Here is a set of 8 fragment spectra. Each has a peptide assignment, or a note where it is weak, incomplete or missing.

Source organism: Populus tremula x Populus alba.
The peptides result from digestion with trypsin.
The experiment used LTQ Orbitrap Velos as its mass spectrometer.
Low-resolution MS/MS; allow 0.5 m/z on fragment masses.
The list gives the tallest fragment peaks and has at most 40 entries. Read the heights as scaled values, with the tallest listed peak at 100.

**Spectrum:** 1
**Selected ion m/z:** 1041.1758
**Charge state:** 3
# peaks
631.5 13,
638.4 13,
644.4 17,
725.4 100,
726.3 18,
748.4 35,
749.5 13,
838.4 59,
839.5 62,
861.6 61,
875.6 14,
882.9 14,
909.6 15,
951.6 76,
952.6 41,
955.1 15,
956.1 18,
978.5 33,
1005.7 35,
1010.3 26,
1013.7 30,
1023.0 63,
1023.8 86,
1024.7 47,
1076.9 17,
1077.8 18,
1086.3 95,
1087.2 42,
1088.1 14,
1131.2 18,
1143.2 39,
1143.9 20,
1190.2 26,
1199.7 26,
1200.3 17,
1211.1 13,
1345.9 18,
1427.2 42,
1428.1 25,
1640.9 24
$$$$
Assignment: [Carbamidomethyl]-VLYDAEISQIHQSVTDTNVILSM[Oxidation]DNSR
Posterior probability: 0.35
Precursor neutral mass: 3120.506 Da
Marked peaks: y5 (638.4); y6 (725.4); y6 13C (726.3); b6 (748.4); b6 13C (749.5); y7 (838.4); b7 (861.6); y8 (951.6); y8 13C (952.6); y18++ (1023.8); b19++ (1086.3); y20++ (1131.2); b21-H2O++ (1190.2); b14 (1640.9)

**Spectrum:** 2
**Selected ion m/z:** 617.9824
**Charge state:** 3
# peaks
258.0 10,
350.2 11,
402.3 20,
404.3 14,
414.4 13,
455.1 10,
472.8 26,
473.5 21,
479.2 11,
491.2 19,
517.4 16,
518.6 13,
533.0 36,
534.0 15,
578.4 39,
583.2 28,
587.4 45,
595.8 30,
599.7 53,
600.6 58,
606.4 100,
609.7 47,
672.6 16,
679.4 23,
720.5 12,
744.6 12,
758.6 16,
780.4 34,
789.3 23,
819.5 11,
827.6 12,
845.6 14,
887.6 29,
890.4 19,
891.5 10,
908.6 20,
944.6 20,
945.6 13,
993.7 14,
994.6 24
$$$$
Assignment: [Carbamidomethyl]-LSSQISTAVQTTSENTK
Posterior probability: 0.35
Next best: [Carbamidomethyl]-LSSQLSTAVQTTSENTK [0.35]
Mass alone cannot separate the I and L versions.
Precursor neutral mass: 1850.925 Da
Marked peaks for the leading candidate: b2 (258.0); b8-H2O++ (414.4); y8++ (455.1); b9++ (472.8); y4 (491.2); y5 (578.4); b11++ (587.4); b13-H2O++ (672.6); y6 (679.4); y7 (780.4); b8 (845.6); y8 (908.6); b9 (944.6); b9 13C (945.6)

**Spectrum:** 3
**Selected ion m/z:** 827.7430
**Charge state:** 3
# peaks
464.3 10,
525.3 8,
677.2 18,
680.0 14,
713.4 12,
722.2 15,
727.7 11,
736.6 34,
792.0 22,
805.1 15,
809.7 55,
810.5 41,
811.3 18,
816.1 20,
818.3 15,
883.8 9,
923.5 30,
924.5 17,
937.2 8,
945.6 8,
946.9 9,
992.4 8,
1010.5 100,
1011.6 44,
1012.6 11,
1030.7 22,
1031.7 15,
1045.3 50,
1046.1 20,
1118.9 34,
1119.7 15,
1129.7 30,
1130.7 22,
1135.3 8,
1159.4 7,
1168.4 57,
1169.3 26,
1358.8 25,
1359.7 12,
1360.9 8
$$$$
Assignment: VLVNVDS[Formyl]FGAVGDGISDDTQAFVK
Posterior probability: 0.30
Next best: [Formyl]-VLVNVDSFGAVGDGISDDTQAFVK [0.05]
Same sequence; the site is what is uncertain.
Precursor neutral mass: 2480.207 Da
Marked peaks for the leading candidate: y4 (464.3); b5 (525.3); y13++ (677.2); b14++ (680.0); b15++ (736.6); y8 (923.5); y8 13C (924.5); b19++ (945.6); y9 (1010.5); y9 13C (1011.6); b10 (1030.7); b10 13C (1031.7); b21++ (1045.3); b22++ (1118.9); b11 (1129.7); b11 13C (1130.7); y22++ (1135.3); b23-H2O++ (1159.4); b23++ (1168.4); b14 (1358.8); b14 13C (1359.7)

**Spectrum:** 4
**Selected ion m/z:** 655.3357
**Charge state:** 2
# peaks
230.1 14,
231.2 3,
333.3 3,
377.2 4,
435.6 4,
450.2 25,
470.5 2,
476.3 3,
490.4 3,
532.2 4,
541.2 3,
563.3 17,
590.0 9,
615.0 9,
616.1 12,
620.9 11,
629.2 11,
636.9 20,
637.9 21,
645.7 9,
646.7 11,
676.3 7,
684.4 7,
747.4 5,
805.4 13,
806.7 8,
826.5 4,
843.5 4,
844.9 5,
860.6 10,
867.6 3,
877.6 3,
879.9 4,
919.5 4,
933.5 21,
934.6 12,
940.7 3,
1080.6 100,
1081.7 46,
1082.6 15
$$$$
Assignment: TQFQEIIS[Formyl]STK
Posterior probability: 0.40
Next best: TQFQEIISS[Formyl]TK [0.40]; TQFQEIISST[Formyl]K [0.15]
Same sequence; the site is what is uncertain.
Precursor neutral mass: 1308.657 Da
Marked peaks for the leading candidate: b2 (230.1); b3 (377.2); y4 (450.2); y5 (563.3); y6 (676.3); b6 (747.4); y7 (805.4); b7-NH3 (843.5); b7 (860.6); y8 (933.5); y8 13C (934.6); y9 (1080.6); y9 13C (1081.7)

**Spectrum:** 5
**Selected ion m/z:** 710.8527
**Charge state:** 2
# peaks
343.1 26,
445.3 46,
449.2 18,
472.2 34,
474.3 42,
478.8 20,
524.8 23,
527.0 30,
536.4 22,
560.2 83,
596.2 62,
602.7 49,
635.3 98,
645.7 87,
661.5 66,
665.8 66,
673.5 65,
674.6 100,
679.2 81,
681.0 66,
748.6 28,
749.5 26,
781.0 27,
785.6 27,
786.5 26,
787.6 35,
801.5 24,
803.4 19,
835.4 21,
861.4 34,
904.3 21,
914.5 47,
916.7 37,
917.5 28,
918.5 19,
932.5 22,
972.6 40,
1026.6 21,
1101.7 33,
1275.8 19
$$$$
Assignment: [Carbamidomethyl]-VYEADLLDPNSK
Posterior probability: 0.60
Next best: VYE[Carbamidomethyl]ADLLDPNSK [0.10]
Same sequence; the site is what is uncertain.
Precursor neutral mass: 1419.691 Da
Marked peaks for the leading candidate: y4 (445.3); b3 (449.2); y5 (560.2); b5 (635.3); y6 (673.5); b6 (748.6); b7 (861.4); y9 (972.6); y10 (1101.7)

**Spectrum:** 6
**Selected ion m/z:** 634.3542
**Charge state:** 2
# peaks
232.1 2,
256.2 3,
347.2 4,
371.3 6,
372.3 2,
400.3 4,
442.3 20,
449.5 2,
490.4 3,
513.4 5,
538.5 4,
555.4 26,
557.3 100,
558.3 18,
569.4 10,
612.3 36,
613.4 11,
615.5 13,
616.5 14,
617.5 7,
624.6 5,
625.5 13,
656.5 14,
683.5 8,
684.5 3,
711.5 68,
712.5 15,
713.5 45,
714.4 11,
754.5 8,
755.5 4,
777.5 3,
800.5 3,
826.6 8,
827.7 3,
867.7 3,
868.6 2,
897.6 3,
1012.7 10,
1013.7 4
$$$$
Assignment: [Carbamidomethyl]-VVDALGVPIDGR
Posterior probability: 0.75
Precursor neutral mass: 1266.694 Da
Marked peaks: y2 (232.1); b2 (256.2); y3 (347.2); b3 (371.3); b4 (442.3); y9++ (449.5); b5 (555.4); y5 (557.3); y5 13C (558.3); b6 (612.3); b6 13C (613.4); precursor-H2O++ (625.5); y6 (656.5); a7 (683.5); b7 (711.5); b7 13C (712.5); y7 (713.5); y7 13C (714.4); y8 (826.6); y8 13C (827.7); y9 (897.6); y10 (1012.7); y10 13C (1013.7)

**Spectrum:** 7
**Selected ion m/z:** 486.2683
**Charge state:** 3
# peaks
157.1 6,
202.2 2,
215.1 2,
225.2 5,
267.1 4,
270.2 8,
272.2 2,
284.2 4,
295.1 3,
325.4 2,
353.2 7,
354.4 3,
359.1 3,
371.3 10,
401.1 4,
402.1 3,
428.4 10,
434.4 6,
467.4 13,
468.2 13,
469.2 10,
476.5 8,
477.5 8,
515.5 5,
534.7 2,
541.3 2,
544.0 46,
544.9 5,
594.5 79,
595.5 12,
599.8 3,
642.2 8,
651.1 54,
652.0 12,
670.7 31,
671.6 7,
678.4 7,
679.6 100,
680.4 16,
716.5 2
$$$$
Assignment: VGLTGLTVAEH[Carbamidomethyl]FR
Posterior probability: 0.45
Next best: VGLTGLTVAE[Carbamidomethyl]HFR [0.30]
Same sequence; the site is what is uncertain.
Precursor neutral mass: 1455.783 Da
Marked peaks for the leading candidate: b3 (270.2); b4-H2O (353.2); b4 (371.3); b5 (428.4); y8++ (515.5); b6 (541.3); y9++ (544.0); y10++ (594.5); y11++ (651.1); y12++ (679.6); y5 (716.5)

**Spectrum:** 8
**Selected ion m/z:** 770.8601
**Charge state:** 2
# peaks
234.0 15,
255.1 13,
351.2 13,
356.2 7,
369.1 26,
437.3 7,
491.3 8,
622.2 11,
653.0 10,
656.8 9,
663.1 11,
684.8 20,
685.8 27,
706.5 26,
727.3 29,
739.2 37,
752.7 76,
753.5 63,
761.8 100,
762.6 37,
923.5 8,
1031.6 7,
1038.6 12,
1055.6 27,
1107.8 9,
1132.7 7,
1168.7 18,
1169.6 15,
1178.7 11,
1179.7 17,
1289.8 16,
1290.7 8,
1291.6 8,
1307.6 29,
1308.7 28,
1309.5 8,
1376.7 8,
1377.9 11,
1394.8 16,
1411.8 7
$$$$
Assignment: ESGVINEENIAESK and a sodium ion in place of a proton (+21.982 Da), position not fixed by the fragments
Posterior probability: 0.90
Precursor neutral mass: 1539.706 Da
Marked peaks: y2 (234.0); b4-NH3 (356.2); y12++ (663.1); y13++ (706.5); precursor-H2O++ (761.8); y8-H2O (923.5); y9-NH3 (1038.6); y9 (1055.6); b10 (1107.8); y10 (1168.7); y10 13C (1169.6); b11 (1178.7); b12-H2O (1289.8); b12 (1307.6); b12 13C (1308.7); b13-H2O (1376.7); b13 (1394.8); y13 (1411.8)